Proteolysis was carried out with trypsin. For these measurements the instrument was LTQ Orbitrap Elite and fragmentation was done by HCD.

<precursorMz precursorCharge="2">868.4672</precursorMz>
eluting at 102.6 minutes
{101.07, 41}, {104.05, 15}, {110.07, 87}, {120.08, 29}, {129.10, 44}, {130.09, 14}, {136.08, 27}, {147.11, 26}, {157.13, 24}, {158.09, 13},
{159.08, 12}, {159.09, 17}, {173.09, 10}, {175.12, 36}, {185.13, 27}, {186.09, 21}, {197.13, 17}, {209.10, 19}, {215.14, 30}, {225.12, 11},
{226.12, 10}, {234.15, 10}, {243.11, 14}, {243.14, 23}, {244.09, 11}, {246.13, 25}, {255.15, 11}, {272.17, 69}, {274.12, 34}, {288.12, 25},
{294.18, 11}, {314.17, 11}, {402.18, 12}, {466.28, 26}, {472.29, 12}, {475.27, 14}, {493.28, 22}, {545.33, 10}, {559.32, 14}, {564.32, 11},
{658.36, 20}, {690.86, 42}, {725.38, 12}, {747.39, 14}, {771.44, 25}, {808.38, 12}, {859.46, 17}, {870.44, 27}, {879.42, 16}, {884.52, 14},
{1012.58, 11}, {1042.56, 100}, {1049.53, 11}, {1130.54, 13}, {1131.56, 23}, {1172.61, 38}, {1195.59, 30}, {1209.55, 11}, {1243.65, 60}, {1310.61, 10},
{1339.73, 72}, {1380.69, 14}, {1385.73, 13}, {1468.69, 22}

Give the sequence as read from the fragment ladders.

The precursor sits at m/z 868.4672 with charge 2+, so the neutral mass is 1734.920 Da.

Start at 19.018 (water plus a proton) and follow the y series from the C-terminus:
y1 175.12: +156.10 = R
y2 272.17: +97.05 = P
y4 472.29: +200.12 = possibly L/I + S, or T + V
y? 658.36: +186.07 = possibly W, or A + D, or E + G
y? 771.44: +113.08 = L/I
y? 884.52: +113.08 = L/I
y? 1012.58: +128.06 = Q
y? 1172.61: +160.03 = C(+57.02)
y? 1243.65: +71.04 = A
y? 1380.69: +137.04 = H
Remaining mass between the last y ion and MH+: 355.24 = a gap, left open

b ions: N-terminus first, starting mass one proton (1.007):
b2 243.14: +242.13 = possibly E + L/I, or K + N
b4 493.28: +250.14 = possibly H + L/I
b5 564.32: +71.04 = A

Joining the ladders at b 243.14 and y 1380.69: 113.10 = L/I

The steps fix <242.13>LHAC(+57.02)QLL<186.07><200.12>PR, where a mass stands for residues that they leave open. L stands for leucine or isoleucine, which have the same mass.

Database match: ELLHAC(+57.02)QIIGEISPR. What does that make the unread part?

242.13: EL, 242.127 by calculation
186.07: GE, 186.064 by calculation
200.12: IS, 200.116 by calculation
The whole peptide comes to 1734.909 Da, against 1734.920 measured.

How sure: almost certain, 99%
Ions assigned:
101.07 → imm Q
110.07 → imm H
158.09 → y1-NH3
175.12 → y1
215.14 → a2
225.12 → b2-H2O
243.14 → b2
255.15 → y2-NH3
272.17 → y2
402.18 → C(+57.02)QI internal
472.29 → y4
475.27 → b4-H2O
493.28 → b4
564.32 → b5
658.36 → y6
690.86 → y12^2
771.44 → y7
859.46 → p-H2O^2
884.52 → y8
1012.58 → y9
1172.61 → y10
1243.65 → y11
1380.69 → y12